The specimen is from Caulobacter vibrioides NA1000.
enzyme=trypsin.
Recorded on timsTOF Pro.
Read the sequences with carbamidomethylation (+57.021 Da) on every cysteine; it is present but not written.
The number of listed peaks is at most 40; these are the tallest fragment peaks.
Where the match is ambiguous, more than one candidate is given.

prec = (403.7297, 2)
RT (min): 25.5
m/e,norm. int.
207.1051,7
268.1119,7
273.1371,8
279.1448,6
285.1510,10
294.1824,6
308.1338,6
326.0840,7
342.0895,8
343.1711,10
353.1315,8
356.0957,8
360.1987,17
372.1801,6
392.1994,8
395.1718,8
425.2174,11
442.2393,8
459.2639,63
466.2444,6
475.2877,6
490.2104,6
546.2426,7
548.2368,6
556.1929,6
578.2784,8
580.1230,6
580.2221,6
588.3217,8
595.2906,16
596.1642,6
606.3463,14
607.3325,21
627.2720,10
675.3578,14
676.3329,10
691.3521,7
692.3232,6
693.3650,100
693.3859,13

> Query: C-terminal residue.
R, that is, arginine.

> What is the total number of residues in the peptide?
A total of 7 residues.

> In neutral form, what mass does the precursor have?
805.445 Da. Working: subtract the proton mass 1.00728 from the m/z, then multiply by 2.

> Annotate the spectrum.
{"360.1987": "y3", "459.2639": "y4", "606.3463": "y5", "693.3650": "y6", "343.1711": "y3-NH3", "442.2393": "y4-NH3", "675.3578": "y6-H2O", "676.3329": "y6-NH3"}

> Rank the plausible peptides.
{"ISFVANR": 0.98}

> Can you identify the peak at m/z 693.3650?
For m/z 693.3650, the assignment is y6: the last 6 residues (SFVANR), charge 1+.

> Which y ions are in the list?
y3, y4, y5 and y6.

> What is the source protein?
DNA 3'-5' helicase (uvrD, A0A0H3C7U0), residues 640 to 646.